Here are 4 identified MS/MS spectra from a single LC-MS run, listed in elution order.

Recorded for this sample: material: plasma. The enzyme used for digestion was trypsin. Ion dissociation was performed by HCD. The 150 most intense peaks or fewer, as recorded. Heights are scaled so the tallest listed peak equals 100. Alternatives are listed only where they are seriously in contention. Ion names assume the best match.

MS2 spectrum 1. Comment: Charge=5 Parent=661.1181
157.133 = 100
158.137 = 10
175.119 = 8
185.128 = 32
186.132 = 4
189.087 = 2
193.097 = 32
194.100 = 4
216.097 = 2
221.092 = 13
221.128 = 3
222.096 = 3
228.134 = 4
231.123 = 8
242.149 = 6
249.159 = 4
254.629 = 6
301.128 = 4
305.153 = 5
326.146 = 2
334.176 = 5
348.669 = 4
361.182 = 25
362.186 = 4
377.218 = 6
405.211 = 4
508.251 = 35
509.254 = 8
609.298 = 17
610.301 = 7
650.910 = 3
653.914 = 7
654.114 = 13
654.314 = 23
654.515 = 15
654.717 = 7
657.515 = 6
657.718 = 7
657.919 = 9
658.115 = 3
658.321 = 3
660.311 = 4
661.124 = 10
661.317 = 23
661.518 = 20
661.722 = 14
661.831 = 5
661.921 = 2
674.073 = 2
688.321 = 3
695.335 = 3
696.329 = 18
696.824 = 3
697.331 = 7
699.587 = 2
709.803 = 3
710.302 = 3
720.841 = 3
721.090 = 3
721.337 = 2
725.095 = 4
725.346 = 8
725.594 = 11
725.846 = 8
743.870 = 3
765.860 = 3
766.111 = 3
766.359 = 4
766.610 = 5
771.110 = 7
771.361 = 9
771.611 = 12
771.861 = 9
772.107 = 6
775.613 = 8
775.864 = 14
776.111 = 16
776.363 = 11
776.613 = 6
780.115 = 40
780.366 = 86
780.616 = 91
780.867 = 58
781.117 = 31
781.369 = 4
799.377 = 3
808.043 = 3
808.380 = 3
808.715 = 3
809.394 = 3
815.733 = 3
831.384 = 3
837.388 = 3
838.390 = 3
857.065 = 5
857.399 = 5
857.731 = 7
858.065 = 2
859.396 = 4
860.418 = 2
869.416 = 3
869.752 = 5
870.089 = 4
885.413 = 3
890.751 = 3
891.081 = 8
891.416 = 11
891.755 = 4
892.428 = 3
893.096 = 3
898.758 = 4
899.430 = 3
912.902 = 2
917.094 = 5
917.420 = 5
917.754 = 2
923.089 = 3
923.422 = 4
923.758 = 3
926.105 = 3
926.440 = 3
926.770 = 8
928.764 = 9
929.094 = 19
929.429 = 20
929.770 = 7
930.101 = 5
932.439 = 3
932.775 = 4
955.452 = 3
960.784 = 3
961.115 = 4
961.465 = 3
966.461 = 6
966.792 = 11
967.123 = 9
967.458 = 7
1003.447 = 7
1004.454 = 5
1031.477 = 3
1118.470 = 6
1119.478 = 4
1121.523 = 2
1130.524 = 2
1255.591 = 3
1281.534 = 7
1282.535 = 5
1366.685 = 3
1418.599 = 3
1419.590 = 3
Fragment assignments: a_2 157.13, a_2 isotope 158.14, y_1 175.12, b_2 185.13, b_2 isotope 186.13, b_3 242.15, y_4++ 254.63, y_5++ 305.15, IGY internal 334.18, y_6++ 348.67, y_3 361.18, y_3 isotope 362.19, a_4 377.22, b_4 405.21, y_4 508.25, y_4 isotope 509.25, y_5 609.30, y_5 isotope 610.30, precursor-H2O^5 657.52, precursor-NH3^5 657.72, precursor-NH3^5 isotope 657.92, precursor-NH3^5 2nd isotope 658.12, precursor-NH3^5 3rd isotope 658.32, y_6 696.33, y_6 isotope 697.33, y_12++ 709.80, y_12++ isotope 710.30, y_21+++ 857.07, y_21+++ isotope 857.40, y_21+++ 2nd isotope 857.73, y_21+++ 3rd isotope 858.07, y_7 859.40, b_22+++ 869.42, b_22+++ isotope 869.75, b_22+++ 2nd isotope 870.09, y_22+++ 890.75, y_22+++ isotope 891.08, y_22+++ 2nd isotope 891.42, y_22+++ 3rd isotope 891.76, y_23+++ 928.76, y_23+++ isotope 929.09, y_23+++ 2nd isotope 929.43, y_23+++ 3rd isotope 929.77, y_24+++ 966.46, y_24+++ isotope 966.79, y_24+++ 2nd isotope 967.12, y_24+++ 3rd isotope 967.46, y_9 1003.45, y_9 isotope 1004.45, y_10 1118.47, y_10 isotope 1119.48, y_11 1281.53, y_11 isotope 1282.54, y_12 1418.60
Sequence: AIGYLNTGYQRQLNYKHYDGSYSTFGER [0.99]
Mods: none | Explained intensity: 39%

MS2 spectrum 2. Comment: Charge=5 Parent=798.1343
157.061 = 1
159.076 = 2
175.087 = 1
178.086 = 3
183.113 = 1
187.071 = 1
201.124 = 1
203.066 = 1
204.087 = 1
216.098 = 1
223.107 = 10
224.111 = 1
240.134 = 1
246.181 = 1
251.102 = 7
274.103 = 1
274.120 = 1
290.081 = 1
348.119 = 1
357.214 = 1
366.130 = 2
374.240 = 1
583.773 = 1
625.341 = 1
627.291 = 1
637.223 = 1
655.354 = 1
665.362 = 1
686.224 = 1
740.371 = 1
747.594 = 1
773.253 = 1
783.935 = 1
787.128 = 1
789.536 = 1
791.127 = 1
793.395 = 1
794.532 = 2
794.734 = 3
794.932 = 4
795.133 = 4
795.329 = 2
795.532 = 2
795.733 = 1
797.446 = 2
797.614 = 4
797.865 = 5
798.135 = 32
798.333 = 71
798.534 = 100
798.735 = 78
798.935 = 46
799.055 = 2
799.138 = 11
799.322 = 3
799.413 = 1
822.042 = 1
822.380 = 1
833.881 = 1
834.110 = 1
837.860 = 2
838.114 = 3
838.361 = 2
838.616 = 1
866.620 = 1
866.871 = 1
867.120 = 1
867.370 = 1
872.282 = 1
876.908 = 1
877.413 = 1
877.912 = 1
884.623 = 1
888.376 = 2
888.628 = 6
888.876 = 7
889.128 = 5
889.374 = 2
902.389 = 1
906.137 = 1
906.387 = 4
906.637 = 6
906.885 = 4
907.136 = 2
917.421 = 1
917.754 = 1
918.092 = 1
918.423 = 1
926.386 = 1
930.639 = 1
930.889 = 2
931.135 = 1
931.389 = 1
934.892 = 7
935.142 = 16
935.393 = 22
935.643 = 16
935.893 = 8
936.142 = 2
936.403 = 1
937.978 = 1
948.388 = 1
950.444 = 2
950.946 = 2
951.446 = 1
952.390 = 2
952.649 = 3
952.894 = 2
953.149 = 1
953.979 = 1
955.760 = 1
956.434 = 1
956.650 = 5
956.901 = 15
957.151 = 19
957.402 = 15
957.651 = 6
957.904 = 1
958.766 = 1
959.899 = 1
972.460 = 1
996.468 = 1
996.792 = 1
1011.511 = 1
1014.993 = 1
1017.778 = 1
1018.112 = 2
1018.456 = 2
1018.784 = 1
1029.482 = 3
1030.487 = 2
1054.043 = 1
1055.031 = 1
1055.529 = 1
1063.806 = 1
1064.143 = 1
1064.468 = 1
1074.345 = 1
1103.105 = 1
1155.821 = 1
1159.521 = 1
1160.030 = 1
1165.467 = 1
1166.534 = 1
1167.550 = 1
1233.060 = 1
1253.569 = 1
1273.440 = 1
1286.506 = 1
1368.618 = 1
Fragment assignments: a_2 223.11, a_2 isotope 224.11, y_2 246.18, b_2 251.10, b_3-H2O 348.12, y_3-NH3 357.21, b_3 366.13, y_3 374.24, y_9++ 583.77, y_10++ 627.29, y_5 665.36, precursor-H2O^5 794.53, precursor-NH3^5 794.73, precursor-NH3^5 isotope 794.93, precursor-NH3^5 2nd isotope 795.13, precursor-NH3^5 3rd isotope 795.33, precursor^5 798.14, precursor^5 isotope 798.33, precursor^5 2nd isotope 798.53, precursor^5 3rd isotope 798.74, y_20+++ 822.04, y_20+++ isotope 822.38, y_15++ 876.91, y_15++ isotope 877.41, y_15++ 2nd isotope 877.91, y_23+++ 917.42, y_23+++ isotope 917.75, y_23+++ 2nd isotope 918.09, y_23+++ 3rd isotope 918.42, y_16++ 950.44, y_16++ isotope 950.95, y_16++ 2nd isotope 951.45, y_24+++ 955.76, y_7 972.46, y_26+++ 1017.78, y_26+++ isotope 1018.11, y_26+++ 2nd isotope 1018.46, y_26+++ 3rd isotope 1018.78, y_8 1029.48, y_8 isotope 1030.49, y_9 1166.53, y_10 1253.57
Sequence: YSDASDC[Carbamidomethyl]HGEDSQAFC[Carbamidomethyl]EKFSGQLNSHGC[Carbamidomethyl]FYQQVK [0.90]
Mods: carbamidomethylation on C7, carbamidomethylation on C16 and carbamidomethylation on C28 | Explained intensity: 52%

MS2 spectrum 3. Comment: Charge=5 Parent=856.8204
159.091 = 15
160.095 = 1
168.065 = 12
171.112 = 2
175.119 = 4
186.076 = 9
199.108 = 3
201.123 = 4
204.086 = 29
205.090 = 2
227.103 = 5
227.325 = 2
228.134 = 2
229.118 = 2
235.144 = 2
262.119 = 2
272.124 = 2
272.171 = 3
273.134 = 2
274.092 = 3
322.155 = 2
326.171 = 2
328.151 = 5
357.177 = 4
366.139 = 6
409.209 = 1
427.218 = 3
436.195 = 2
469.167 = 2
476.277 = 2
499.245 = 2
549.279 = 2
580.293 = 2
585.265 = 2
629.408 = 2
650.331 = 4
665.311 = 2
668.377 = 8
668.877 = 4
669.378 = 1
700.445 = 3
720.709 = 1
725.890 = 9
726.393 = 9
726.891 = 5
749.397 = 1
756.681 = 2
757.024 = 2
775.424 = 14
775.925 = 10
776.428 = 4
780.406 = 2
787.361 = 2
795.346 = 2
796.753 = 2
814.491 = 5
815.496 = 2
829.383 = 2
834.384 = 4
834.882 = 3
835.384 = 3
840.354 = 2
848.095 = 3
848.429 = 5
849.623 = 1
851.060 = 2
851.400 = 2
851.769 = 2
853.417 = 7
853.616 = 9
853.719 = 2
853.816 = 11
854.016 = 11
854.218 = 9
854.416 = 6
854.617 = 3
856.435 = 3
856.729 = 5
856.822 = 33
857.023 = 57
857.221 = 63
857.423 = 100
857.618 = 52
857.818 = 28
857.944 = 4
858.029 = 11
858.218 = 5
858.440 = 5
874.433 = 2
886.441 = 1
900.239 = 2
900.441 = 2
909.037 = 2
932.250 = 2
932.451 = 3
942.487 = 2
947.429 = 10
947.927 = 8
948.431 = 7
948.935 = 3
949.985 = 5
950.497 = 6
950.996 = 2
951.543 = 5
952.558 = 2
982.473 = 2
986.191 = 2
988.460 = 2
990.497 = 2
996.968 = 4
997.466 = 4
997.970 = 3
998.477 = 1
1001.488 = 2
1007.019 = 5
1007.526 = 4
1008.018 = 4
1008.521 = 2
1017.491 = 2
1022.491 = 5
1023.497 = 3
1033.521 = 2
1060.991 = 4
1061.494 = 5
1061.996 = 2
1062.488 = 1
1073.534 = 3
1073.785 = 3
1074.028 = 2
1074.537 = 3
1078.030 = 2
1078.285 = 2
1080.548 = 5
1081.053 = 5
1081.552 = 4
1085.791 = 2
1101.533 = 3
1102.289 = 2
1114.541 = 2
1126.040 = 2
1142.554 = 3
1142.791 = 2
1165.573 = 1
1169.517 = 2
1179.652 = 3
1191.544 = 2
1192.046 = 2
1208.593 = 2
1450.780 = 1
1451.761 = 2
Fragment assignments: imm(W) 159.09, imm(W) isotope 160.10, a_2 171.11, y_1 175.12, b_2 199.11, VDG internal 272.12, y_2 272.17, PEV internal 326.17, b_3 328.15, EVQ internal 357.18, b_4-H2O 409.21, b_4 427.22, SHED internal 469.17, y_8++ 476.28, y_5 629.41, y_12++ 668.38, y_12++ isotope 668.88, y_12++ 2nd isotope 669.38, y_6 700.45, y_18+++ 720.71, y_13++ 725.89, y_13++ isotope 726.39, y_13++ 2nd isotope 726.89, y_14++ 775.42, y_14++ isotope 775.93, y_14++ 2nd isotope 776.43, b_7 787.36, y_7 814.49, y_7 isotope 815.50, b_15++ 834.38, b_15++ isotope 834.88, b_15++ 2nd isotope 835.38, precursor-NH3^5 853.42, precursor-NH3^5 isotope 853.62, precursor-NH3^5 2nd isotope 853.82, precursor-NH3^5 3rd isotope 854.02, precursor^5 856.82, precursor^5 isotope 857.02, precursor^5 2nd isotope 857.22, precursor^5 3rd isotope 857.42, a_8 858.44, b_8 886.44, b_17++ 947.43, b_17++ isotope 947.93, b_17++ 2nd isotope 948.43, b_17++ 3rd isotope 948.94, y_16++ 949.99, y_8 951.54, b_18++ 996.97, b_18++ isotope 997.47, b_18++ 2nd isotope 997.97, b_18++ 3rd isotope 998.48, y_17++ 1007.02, y_17++ isotope 1007.53, b_19++ 1060.99, b_19++ isotope 1061.49, b_19++ 2nd isotope 1062.00, b_19++ 3rd isotope 1062.49, y_18++ 1080.55, y_18++ isotope 1081.05, y_18++ 2nd isotope 1081.55, y_10 1179.65, b_21++ 1191.54, b_21++ isotope 1192.05, y_13 1450.78
Sequence: TPEVTC[Carbamidomethyl]VVVDVSHEDPEVQFNWYVDGVEVHNAKTKPR [0.99]
Mods: carbamidomethylation on C6 | Explained intensity: 60%

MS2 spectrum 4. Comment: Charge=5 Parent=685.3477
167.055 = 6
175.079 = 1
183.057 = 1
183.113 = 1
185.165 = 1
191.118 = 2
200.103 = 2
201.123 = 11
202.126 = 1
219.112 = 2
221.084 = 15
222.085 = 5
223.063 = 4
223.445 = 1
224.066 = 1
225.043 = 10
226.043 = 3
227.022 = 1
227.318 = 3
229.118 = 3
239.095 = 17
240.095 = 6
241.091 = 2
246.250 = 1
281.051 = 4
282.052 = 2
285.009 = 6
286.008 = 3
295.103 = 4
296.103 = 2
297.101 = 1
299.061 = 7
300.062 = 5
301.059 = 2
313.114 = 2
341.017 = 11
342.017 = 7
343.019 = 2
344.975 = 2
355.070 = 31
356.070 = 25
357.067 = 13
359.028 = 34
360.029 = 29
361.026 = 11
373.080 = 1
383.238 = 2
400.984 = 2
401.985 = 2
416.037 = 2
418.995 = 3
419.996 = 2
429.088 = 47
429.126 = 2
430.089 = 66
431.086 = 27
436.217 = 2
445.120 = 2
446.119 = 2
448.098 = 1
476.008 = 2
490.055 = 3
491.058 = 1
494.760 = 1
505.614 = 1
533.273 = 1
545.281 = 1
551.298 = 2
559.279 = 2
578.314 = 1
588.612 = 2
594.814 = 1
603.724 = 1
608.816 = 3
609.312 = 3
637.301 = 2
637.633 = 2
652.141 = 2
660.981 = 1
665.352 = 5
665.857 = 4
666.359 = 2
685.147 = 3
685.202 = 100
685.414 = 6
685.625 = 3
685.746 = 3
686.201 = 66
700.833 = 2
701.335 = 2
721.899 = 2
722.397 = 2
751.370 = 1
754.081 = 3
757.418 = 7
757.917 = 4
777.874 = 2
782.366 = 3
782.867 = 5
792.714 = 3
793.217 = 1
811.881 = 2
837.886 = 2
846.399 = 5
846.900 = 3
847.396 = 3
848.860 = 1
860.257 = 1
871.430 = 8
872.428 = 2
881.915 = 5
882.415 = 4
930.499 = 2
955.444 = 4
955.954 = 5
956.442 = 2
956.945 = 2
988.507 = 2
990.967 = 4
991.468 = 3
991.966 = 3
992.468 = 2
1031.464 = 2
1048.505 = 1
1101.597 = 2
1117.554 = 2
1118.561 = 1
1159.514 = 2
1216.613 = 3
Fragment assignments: a_2 201.12, a_2 isotope 202.13, b_2 229.12, y_3 383.24, y_7++ 436.22, b_10++ 559.28, b_11++ 608.82, y_15+++ 637.30, y_15+++ isotope 637.63, y_16+++ 660.98, b_12++ 665.35, b_12++ isotope 665.86, b_12++ 2nd isotope 666.36, y_11++ 700.83, y_11++ isotope 701.34, b_13++ 721.90, b_13++ isotope 722.40, b_14++ 757.42, b_14++ isotope 757.92, y_12++ 782.37, y_12++ isotope 782.87, y_13-NH3++ 837.89, y_13++ 846.40, y_13++ isotope 846.90, y_13++ 2nd isotope 847.40, y_7 871.43, y_7 isotope 872.43, y_14++ 881.92, y_14++ isotope 882.42, b_17++ 930.50, y_15++ 955.44, y_15++ isotope 955.95, y_16++ 990.97, y_16++ isotope 991.47, y_16++ 2nd isotope 991.97, y_16++ 3rd isotope 992.47, y_8 1031.46, b_10 1117.55, b_10 isotope 1118.56, y_9 1159.51, b_11 1216.61
Sequence: DLGEENFKALVLIAFAQYLQQC[Carbamidomethyl]PFEDHVK [0.99]
Mods: carbamidomethylation on C22 | Explained intensity: 17%